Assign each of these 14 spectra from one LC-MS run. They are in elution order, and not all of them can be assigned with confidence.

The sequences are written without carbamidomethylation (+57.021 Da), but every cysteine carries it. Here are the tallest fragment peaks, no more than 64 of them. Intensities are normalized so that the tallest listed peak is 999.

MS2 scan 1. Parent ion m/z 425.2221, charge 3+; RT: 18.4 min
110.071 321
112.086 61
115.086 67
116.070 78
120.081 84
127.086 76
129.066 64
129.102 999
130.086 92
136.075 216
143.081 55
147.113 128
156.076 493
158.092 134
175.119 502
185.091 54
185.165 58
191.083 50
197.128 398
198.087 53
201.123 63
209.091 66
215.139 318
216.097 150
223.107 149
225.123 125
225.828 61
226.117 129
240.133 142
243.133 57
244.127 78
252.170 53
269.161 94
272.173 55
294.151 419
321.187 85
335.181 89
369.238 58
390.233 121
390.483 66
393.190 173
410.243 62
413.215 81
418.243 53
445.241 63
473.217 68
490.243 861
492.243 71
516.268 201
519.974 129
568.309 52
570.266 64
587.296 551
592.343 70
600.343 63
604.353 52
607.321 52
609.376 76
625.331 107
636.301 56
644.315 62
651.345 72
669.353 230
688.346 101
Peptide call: ELSQKTPPSMR, high
Assignments: y4 490.243, y5 587.296, y1 175.119, y5^2 294.151, a2 215.139, b6-H2O 669.353, y9^2 516.268, y3 393.190, internal SQ 216.097, y1-NH3 158.092, b2-H2O 225.123, y6 688.346, b6-H2O^2 335.181, y4-NH3 473.217, y5-NH3 570.266, internal SQKT 445.241, internal LS 201.123, imm. R-NH3 112.086, b2 243.133, internal PS 185.091, internal SQ-H2O 198.087, b5-H2O 568.309

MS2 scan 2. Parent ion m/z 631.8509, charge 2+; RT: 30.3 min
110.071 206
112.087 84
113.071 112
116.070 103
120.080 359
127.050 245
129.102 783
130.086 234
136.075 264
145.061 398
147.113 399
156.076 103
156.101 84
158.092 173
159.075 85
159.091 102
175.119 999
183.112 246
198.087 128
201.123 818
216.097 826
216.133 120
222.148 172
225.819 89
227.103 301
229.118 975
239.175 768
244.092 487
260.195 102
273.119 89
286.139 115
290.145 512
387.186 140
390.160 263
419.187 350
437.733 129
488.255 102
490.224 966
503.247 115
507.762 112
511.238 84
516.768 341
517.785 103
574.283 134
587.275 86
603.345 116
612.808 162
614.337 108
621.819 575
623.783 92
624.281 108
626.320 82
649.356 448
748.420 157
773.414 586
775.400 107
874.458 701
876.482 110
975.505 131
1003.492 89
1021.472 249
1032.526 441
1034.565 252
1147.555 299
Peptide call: VEASKVPEYIK, high
Assignments: b2 229.118, a2 201.123, y1-H2O 129.102, y5 649.356, y1 147.113, imm. Y 136.075, y1-NH3 130.086, y6 748.420, b4 387.186, a9 975.505, y2 260.195, b9 1003.492

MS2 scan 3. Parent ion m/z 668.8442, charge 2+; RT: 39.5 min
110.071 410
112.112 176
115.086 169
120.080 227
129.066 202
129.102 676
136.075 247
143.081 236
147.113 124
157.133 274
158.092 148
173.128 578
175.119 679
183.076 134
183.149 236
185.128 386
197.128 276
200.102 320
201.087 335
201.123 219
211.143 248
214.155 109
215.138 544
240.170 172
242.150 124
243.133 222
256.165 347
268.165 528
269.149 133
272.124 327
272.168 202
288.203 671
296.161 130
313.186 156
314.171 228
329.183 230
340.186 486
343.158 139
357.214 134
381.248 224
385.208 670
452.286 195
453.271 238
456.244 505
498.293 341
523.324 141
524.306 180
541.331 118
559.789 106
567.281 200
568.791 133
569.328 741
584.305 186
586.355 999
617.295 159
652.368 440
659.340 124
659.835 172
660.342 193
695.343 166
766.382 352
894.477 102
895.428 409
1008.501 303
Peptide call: SLQLEAQTYQR, high
Assignments: y1 175.119, a2 173.128, y7 895.428, y6 766.382, y8 1008.501, imm. Y 136.075, b3 329.183, internal LEA 314.171, b2 201.123, y4 567.281, parent-NH3^2 660.342, parent-H2O^2 659.835, y5 695.343, y1-NH3 158.092, y9^2 568.791, internal LEA-H2O 296.161, y9-H2O^2 559.789

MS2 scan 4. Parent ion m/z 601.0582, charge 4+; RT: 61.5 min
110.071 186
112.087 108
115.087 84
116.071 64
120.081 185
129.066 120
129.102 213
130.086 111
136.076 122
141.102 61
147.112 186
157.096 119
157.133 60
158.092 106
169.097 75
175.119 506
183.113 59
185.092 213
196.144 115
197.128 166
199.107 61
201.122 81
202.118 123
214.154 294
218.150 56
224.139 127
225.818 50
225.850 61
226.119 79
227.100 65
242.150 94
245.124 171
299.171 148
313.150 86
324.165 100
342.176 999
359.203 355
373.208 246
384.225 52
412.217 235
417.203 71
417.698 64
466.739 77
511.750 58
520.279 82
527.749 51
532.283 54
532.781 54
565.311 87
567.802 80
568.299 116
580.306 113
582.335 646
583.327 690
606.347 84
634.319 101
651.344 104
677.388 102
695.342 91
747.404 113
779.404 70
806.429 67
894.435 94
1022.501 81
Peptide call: RHENNLSVLAISNM[+15.9949]EASSTLAK, fairly high
Assignments: y1-H2O 129.102, y1 147.112, imm. H 110.071, y1-NH3 130.086, imm. R-NH3 112.087, y7 677.388, y12^2 634.319, y6 606.347, y2-NH3 201.122, b10^2 567.802, b8-H2O^2 466.739, b7-H2O^2 417.203, y8 806.429, b7-NH3^2 417.698, y2 218.150, b9^2 13C 532.781, b9^2 532.283
Likely interfering peptide: SPQVPAAQQM[+15.9949]LNFPEK, charge 3, m/z 600.97; its peaks: b2 185.092, b3 313.150, y3 373.208, b4 412.217, y4 520.279, b6 580.306, b7 651.344, y6 747.404, b8 779.404, y7 894.435, y8 1022.501

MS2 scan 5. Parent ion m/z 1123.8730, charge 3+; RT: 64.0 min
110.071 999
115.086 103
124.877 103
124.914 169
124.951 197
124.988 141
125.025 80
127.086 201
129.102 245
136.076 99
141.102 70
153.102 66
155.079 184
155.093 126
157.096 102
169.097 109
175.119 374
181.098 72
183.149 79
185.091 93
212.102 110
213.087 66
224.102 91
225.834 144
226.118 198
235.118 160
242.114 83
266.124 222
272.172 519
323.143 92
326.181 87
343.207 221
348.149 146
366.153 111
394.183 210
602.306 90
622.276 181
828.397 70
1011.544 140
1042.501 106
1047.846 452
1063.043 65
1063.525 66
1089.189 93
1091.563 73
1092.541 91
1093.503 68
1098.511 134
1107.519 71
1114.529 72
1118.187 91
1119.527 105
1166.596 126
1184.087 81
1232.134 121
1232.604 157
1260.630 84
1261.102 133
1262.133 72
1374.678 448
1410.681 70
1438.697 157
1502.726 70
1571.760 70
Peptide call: MPHQGAPMGPPGSPYMGSPAVRPGLAPAGMEPAR, fairly high
Assignments: imm. H 110.071, y32^3 1047.846, y28^2 1374.678, y1 175.119, y3 343.207, internal HQGA 394.183, internal GAP 226.118, b6 622.276, y30^2 1438.697, b3-H2O 348.149, y12 1166.596, y25^2 1232.134, b3 366.153, imm. Y 136.076, internal HQG 323.143, internal PGS-H2O 224.102, parent-NH3^3 1118.187, y3-NH3 326.181, y26^2 1260.630, internal PGS 242.114, y31^2 1502.726, y8 828.397, b22-H2O^2 1093.503, y21^2 1063.043

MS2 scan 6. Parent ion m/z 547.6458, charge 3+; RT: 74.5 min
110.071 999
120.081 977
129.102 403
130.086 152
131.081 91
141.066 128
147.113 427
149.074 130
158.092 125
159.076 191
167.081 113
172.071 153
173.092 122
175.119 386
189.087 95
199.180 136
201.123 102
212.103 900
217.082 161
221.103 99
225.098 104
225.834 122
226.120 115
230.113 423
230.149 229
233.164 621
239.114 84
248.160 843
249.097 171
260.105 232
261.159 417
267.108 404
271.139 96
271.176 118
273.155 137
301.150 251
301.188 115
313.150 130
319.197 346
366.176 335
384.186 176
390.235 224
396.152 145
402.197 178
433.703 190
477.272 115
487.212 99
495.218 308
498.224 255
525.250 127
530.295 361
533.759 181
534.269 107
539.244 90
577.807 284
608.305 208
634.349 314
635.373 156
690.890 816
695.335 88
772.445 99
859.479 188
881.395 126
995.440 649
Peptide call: FLLLSAHSHFISLR, fairly high
Assignments: imm. H 110.071, imm. F 120.081, y12^2 690.890, a2 233.164, b2 261.159, y1 175.119, y11^2 634.349, y10^2 577.807, y7 859.479, y1-NH3 158.092, y2-NH3 271.176, y6 772.445

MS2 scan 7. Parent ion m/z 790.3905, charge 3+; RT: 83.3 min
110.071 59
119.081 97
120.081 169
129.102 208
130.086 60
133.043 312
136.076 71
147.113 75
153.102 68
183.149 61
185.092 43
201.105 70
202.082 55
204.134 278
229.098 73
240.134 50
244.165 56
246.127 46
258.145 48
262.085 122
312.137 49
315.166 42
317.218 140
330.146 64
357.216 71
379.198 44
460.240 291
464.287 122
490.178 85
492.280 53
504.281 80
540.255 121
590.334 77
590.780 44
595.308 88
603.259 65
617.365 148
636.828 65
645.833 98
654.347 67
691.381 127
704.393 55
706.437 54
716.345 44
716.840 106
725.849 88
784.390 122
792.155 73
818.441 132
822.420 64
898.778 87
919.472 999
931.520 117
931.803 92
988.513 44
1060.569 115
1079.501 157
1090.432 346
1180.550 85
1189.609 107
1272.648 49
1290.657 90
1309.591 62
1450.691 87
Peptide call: KEVFLSNLEETCPMTCILGK, high
Assignments: y8 919.472, imm. C(cam) 133.043, y8^2 460.240, y2 204.134, y1-H2O 129.102, imm. F 120.081, y9 1079.501, b5 617.365, y3 317.218, b7 818.441, y6 691.381, internal TC 262.085, parent-H2O^3 784.390, y9^2 540.255, b8 931.520, b9 1060.569, b10 1189.609, b12-H2O^2 716.840, b11^2 645.833, b11 1290.657, b10^2 595.308, b12^2 725.849, b12 1450.691, y10 1180.550, internal TCPM 490.178, b4 504.281, y5 590.334, y1 147.113, internal PM 229.098, b3 357.216, internal PM-CO 201.105, internal PMTCI 603.259, b11-H2O^2 636.828, internal PMT 330.146, y7 822.420, y11 1309.591, y1-NH3 130.086, b6 704.393, internal SN 202.082, b2-H2O 240.134, internal PMT-H2O 312.137, b11-H2O 1272.648, b2 258.145, internal PMTCIL 716.345, y10^2 590.780, internal LSN 315.166

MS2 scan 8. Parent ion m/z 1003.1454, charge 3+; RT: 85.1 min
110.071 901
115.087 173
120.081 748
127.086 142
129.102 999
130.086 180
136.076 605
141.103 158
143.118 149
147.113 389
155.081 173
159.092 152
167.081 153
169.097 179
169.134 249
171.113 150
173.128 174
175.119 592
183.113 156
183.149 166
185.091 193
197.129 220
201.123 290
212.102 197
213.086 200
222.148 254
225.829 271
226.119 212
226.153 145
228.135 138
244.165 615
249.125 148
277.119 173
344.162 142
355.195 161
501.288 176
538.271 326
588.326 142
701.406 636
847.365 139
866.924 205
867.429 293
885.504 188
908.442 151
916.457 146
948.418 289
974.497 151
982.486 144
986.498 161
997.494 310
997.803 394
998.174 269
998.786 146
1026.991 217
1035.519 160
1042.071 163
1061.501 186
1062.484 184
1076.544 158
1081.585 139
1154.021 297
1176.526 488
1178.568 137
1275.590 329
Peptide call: KAMGISIPSPVM[+15.9949]ENNFVDLTEDTEEPK, fairly high
Assignments: y1-H2O 129.102, imm. F 120.081, b7 701.406, y2 244.165, y10 1176.526, y1 147.113, y11 1275.590, y20^2 1154.021, b16^2 13C 867.429, y8 948.418, b16^2 866.924, y9 1061.501, y1-NH3 130.086, b5 501.288, y3-H2O 355.195, b2-NH3 183.113, b17^2 916.457, y2-H2O 226.153, internal PVM[+15.9949] 344.162, y7 847.365

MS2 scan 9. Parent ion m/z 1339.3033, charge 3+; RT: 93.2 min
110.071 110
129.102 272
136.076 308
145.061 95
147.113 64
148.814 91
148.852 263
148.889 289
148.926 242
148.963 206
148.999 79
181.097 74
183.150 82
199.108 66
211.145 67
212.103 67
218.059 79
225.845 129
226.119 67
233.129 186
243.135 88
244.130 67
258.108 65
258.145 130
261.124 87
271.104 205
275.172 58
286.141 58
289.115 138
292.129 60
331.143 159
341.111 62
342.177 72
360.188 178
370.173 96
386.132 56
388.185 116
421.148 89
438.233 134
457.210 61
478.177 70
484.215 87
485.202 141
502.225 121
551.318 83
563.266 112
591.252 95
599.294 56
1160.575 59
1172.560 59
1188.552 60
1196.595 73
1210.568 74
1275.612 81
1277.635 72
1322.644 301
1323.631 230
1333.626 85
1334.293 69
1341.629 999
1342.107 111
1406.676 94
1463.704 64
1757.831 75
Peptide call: SGSGVNPYCGLIEEAYGLDKIEFLQSHENQEIYQK, fairly high
Assignments: imm. Y 136.076, y1-H2O 129.102, b4-H2O 271.104, a5 360.188, internal CGL 331.143, b6-NH3 485.202, b4 289.115, y3 438.233, y2-NH3 258.145, b6 502.225, b5 388.185, imm. H 110.071, b5-H2O 370.173, b2 145.061, b6-H2O 484.215, parent-NH3^3 1333.626, y4 551.318, y10 1275.612, y29^2 1757.831, internal PYCG 478.177, internal SGV-H2O 226.119, internal SGV 244.130, y1 147.113, y9 1188.552, internal AYG 292.129, y2 275.172, internal GLD 286.141

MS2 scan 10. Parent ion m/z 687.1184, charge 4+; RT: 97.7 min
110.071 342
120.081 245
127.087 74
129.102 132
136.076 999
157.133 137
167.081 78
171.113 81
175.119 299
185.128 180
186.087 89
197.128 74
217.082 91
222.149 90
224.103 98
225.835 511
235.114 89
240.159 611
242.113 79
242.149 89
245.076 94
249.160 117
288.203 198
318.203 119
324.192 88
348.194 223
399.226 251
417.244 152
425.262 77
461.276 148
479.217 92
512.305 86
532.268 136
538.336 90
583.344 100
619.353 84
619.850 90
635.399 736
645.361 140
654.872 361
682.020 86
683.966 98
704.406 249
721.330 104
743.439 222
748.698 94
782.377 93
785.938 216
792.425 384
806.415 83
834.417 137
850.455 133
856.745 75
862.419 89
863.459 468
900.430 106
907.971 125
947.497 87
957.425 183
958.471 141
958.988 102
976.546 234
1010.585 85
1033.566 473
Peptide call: LAYLLQQTDEYVANLTELVRQHK, high
Assignments: imm. Y 136.076, y11^2 654.872, imm. H 110.071, y12^2 704.406, b3 348.194, y13^2 785.938, b2 185.128, b4 461.276, a2 157.133, y14^2 850.455, y1-H2O 129.102, y15^2 907.971, y10^2 13C 619.850, y17^3 682.020, y10^2 619.353

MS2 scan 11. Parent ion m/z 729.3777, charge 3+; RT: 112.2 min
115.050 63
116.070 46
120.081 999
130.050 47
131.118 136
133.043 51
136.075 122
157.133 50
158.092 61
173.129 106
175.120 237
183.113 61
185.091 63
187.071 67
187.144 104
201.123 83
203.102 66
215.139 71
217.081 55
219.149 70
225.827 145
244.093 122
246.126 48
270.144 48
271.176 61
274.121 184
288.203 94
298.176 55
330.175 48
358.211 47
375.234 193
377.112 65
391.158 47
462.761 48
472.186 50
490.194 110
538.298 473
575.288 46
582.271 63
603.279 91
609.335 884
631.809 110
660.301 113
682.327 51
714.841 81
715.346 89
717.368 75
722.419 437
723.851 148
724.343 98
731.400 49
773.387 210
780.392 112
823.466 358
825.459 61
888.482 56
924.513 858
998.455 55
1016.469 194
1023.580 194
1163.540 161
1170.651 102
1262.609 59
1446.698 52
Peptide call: LCSELGLGGEFVTTIAYSIR, high
Assignments: imm. F 120.081, y5 609.335, y8 924.513, y4 538.298, y6 722.419, y7 823.466, y1 175.120, b7 773.387, b10 1016.469, y9 1023.580, y3 375.234, b2 274.121, b11 1163.540, internal GGE 244.093, imm. Y 136.075, b6 660.301, b4 490.194, internal VT-CO 173.129, internal TI-CO 187.144, y10 1170.651, y2 288.203, b5 603.279, internal VT 201.123, internal TI 215.139, internal GE 187.071, internal TT 203.102, internal CSE 377.112, internal TT-H2O 185.091, internal GG 115.050, y2-NH3 271.176, y1-NH3 158.092, internal VT-H2O 183.113, b12 1262.609, internal SE 217.081, b10-H2O 998.455, b14-H2O 1446.698, imm. C(cam) 133.043, b4-H2O 472.186, y8^2 462.761, a2 246.126, internal GGEF 391.158, y3-NH3 358.211, a5 575.288

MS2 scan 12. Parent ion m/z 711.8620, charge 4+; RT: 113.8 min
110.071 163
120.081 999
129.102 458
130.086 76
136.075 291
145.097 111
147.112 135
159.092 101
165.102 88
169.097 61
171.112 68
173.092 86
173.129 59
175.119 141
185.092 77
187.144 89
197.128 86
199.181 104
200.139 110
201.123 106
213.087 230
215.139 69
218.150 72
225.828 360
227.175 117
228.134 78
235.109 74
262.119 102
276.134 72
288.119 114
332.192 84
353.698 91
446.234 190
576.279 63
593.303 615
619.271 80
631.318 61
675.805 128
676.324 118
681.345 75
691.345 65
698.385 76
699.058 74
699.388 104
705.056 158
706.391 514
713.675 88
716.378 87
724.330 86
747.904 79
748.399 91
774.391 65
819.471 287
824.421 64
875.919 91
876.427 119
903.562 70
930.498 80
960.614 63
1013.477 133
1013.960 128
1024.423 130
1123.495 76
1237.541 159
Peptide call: LKMEEYDDVNLLTADFQLLFNNAK, fairly high
Assignments: imm. F 120.081, y5 593.303, y6 706.391, y1-H2O 129.102, imm. Y 136.075, y7 819.471, y4 446.234, b10 1237.541, y1 147.112, b17^2 1013.477, b8 1024.423, b11^2 675.805, b15^2 13C 876.427, internal LL 227.175, internal TAD 288.119, internal TA-CO 145.097, y2-H2O 200.139, y2-NH3 201.123, internal LL-CO 199.181, internal FN 262.119, y6^2 353.698, y13^2 13C 748.399, b15^2 875.919, internal LT-CO 187.144, internal LT-H2O 197.128, internal TA 173.092, y3 332.192, b10^2 619.271, y8-NH3 930.498, y13^2 747.904, internal NL 228.134, b9 1123.495, y1-NH3 130.086, y2 218.150, internal FQ 276.134, internal LT 215.139, y5-NH3 576.279, b5 631.318

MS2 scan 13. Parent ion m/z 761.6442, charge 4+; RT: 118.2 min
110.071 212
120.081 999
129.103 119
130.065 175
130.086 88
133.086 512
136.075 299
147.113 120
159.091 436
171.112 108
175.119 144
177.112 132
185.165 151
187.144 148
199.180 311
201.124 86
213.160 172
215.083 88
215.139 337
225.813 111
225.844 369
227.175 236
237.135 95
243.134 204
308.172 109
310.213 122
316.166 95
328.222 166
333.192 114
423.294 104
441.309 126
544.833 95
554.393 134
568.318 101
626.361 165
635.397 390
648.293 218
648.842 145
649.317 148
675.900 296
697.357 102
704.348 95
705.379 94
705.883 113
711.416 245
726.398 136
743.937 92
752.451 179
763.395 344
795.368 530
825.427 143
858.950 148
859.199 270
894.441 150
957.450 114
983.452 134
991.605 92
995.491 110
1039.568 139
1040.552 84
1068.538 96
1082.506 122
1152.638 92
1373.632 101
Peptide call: IITLLLANAGVFDDTLGSFSTVFGEEWK, fairly high
Assignments: imm. F 120.081, y6 795.368, imm. W 159.091, a2 199.180, b2 227.175, y5 648.293, b3 328.222, y7 894.441, b5 554.393, b4 441.309, y9 1082.506, b3-H2O 310.213, y1 147.113, y1-H2O 129.103, y2 333.192, y8 995.491, b4-H2O 423.294, y12 1373.632, y2-NH3 316.166, y1-NH3 130.086

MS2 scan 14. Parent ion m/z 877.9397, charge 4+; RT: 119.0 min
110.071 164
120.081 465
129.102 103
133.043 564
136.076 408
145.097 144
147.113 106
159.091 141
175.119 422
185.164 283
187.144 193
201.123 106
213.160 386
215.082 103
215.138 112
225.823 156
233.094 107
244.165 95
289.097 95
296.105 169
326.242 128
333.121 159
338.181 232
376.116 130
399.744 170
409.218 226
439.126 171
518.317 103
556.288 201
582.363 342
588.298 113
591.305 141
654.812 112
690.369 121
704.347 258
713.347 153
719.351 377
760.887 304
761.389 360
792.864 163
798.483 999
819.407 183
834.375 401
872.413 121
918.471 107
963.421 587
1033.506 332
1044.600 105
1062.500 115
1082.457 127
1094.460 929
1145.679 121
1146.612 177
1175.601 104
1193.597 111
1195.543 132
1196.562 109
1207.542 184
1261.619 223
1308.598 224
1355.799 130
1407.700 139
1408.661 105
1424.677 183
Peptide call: LM[+15.9949]TPEMFSEILCDDLDLNPLTFVPAIASAIR, low; LMTPEM[+15.9949]FSEILCDDLDLNPLTFVPAIASAIR, low
Assignments, taking the likeliest candidate: y8 798.483, imm. C(cam) 133.043, imm. F 120.081, y1 175.119, b11 1308.598, y8^2 399.744, b10 1195.543, y13 1355.799, b9 1082.457, y11 1145.679, y10 1044.600
Likely interfering peptide: TACYDIDVEVDDTLK, charge 2, m/z 878.90; its peaks: y1 147.113, b3 333.121, y6 690.369, y7 819.407, y8 918.471, y9 1033.506, y11 1261.619, y12 1424.677

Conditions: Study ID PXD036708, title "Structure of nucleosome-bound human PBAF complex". The specimen is from Homo sapiens. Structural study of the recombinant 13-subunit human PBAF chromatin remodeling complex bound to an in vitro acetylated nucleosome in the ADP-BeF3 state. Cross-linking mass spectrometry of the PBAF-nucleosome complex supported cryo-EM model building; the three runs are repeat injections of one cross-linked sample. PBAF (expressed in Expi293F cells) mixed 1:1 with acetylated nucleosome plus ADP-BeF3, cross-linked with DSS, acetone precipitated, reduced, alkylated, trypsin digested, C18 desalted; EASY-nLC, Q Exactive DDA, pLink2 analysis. Sample details: strain: Expi293F; material: purified recombinant PBAF complex bound to acetylated nucleosome; treatment: DSS cross-linking with ADP-BeF3. Protease for the digest: trypsin. MS instrument: Q Exactive | fragmentation: HCD.